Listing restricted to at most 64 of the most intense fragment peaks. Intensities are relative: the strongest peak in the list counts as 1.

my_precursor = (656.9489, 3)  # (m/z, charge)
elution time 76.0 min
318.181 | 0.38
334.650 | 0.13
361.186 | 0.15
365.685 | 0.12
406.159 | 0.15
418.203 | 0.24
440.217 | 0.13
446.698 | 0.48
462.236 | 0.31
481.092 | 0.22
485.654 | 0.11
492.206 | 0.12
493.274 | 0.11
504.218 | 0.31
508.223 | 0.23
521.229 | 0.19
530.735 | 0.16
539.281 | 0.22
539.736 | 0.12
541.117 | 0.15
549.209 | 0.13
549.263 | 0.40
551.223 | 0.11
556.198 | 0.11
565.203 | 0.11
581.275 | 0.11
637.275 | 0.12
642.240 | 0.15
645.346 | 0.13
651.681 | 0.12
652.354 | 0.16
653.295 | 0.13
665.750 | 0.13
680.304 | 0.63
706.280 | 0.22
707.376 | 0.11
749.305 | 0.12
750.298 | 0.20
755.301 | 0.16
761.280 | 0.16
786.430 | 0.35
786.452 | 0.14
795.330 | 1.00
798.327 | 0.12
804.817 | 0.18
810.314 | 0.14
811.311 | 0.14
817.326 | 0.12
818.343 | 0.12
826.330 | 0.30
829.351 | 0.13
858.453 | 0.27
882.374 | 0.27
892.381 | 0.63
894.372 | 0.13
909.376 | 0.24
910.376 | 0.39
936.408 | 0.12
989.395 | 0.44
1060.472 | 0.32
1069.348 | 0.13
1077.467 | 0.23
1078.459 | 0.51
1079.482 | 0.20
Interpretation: GFIGPGIDVPAPDMSTGER with an iron(III) ion in place of three protons (+52.911 Da); the site is not settled (probable)
Protein match: Glutamate dehydrogenase 1, mitochondrial (GLUD1, P00367); Neutral mass: 1967.825 Da
Labelled peaks:
318.181 | 0.38 (b3+)
334.650 | 0.13 (?)
361.186 | 0.15 (y3+)
365.685 | 0.12 (?)
406.159 | 0.15 (?)
418.203 | 0.24 (?)
440.217 | 0.13 (?)
446.698 | 0.48 (y8++)
462.236 | 0.31 (y4+)
481.092 | 0.22 (?)
485.654 | 0.11 (?)
492.206 | 0.12 (?)
493.274 | 0.11 (?)
504.218 | 0.31 (?)
508.223 | 0.23 (?)
521.229 | 0.19 (?)
530.735 | 0.16 (y10++)
539.281 | 0.22 (?)
539.736 | 0.12 (?)
541.117 | 0.15 (?)
549.209 | 0.13 (?)
549.263 | 0.40 (y5+)
551.223 | 0.11 (y16+++)
556.198 | 0.11 (?)
565.203 | 0.11 (?)
581.275 | 0.11 (?)
637.275 | 0.12 (?)
642.240 | 0.15 (?)
645.346 | 0.13 (?)
651.681 | 0.12 (?)
652.354 | 0.16 (?)
653.295 | 0.13 (?)
665.750 | 0.13 (?)
680.304 | 0.63 (y6+)
706.280 | 0.22 (?)
707.376 | 0.11 (?)
749.305 | 0.12 (y14++)
750.298 | 0.20 (?)
755.301 | 0.16 (?)
761.280 | 0.16 (?)
786.430 | 0.35 (?)
786.452 | 0.14 (?)
795.330 | 1.00 (y7+)
798.327 | 0.12 (?)
804.817 | 0.18 (?)
810.314 | 0.14 (b8+)
811.311 | 0.14 (b8+ 13C)
817.326 | 0.12 (y16-H2O++)
818.343 | 0.12 (?)
826.330 | 0.30 (y16++)
829.351 | 0.13 (?)
858.453 | 0.27 (?)
882.374 | 0.27 (?)
892.381 | 0.63 (y8+)
894.372 | 0.13 (?)
909.376 | 0.24 (b9+)
910.376 | 0.39 (?)
936.408 | 0.12 (?)
989.395 | 0.44 (?)
1060.472 | 0.32 (y10+)
1069.348 | 0.13 (?)
1077.467 | 0.23 (b11+)
1078.459 | 0.51 (?)
1079.482 | 0.20 (?)

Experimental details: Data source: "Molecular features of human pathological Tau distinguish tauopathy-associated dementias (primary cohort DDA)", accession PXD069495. The origin of the sample is Homo sapiens. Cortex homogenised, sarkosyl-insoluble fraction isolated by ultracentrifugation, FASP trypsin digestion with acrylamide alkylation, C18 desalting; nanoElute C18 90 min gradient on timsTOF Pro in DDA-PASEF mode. Conditions of this sample: material: cerebral cortex; clinical group: chronic traumatic encephalopathy; extract: sarkosyl-insoluble fraction. Digest: trypsin. Instrument of acquisition: timsTOF Pro.